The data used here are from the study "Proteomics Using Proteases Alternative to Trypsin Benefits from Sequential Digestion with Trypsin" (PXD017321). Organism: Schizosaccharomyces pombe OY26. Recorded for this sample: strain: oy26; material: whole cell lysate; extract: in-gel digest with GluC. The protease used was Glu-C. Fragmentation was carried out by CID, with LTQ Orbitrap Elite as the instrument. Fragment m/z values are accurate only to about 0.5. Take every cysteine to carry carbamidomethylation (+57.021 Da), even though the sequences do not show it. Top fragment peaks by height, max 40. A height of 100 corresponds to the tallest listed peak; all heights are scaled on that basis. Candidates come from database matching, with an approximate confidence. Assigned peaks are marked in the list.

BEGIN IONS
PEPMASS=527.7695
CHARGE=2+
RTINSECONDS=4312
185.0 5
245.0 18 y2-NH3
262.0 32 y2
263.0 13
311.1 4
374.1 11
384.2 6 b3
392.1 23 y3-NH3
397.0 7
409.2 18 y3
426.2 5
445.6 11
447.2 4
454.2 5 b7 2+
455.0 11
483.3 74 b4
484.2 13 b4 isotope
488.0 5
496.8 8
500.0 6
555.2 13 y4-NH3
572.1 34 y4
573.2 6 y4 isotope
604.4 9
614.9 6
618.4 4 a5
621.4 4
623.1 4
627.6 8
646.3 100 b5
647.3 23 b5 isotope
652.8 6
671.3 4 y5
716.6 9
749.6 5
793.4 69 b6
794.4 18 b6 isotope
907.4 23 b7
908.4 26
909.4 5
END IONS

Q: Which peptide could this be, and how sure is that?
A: RLNVYFNE
Match confidence: confident, 99%